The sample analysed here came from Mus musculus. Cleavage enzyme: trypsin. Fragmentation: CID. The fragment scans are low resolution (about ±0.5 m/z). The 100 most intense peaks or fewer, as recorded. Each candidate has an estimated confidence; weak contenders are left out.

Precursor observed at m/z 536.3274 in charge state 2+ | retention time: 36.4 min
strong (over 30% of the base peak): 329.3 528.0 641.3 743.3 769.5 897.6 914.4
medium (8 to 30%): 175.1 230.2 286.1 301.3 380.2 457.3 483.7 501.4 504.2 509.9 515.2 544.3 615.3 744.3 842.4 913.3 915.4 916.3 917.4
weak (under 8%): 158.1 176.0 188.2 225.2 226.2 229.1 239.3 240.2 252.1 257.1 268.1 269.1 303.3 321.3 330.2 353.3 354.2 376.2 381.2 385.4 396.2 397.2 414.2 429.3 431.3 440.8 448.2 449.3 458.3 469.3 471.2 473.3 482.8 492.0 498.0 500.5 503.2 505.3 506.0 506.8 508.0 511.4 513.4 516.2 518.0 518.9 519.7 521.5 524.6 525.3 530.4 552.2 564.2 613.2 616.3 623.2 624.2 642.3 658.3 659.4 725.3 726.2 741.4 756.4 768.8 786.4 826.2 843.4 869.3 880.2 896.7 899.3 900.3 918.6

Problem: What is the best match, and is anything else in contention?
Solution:
#1 [+229.1629]-VQALQQR: confident, 99%

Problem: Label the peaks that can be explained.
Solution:
ion	m/z
y1	175.1
y2	303.3
y3	431.3
y4	544.3
y5	615.3
y6	743.3
b1	329.3
b2	457.3
b4	641.3
b5	769.5
b6	897.6
y1-NH3	158.1
y2-NH3	286.1
y3-NH3	414.2
a1	301.3
b2 isotope	458.3
y5 isotope	616.3
b4 isotope	642.3
y6 isotope	744.3

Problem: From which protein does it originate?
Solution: cGMP-dependent 3',5'-cyclic phosphodiesterase (Pde2a, Q922S4), residues 189 to 195; number of other genes with the same peptide: 1.

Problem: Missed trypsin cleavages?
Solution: Zero missed sites.

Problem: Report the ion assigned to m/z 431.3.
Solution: Peak at m/z 431.3, assigned y3: the last 3 residues (QQR), charge 1+.

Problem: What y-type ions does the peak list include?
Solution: y1, y2, y3, y4, y5 and y6.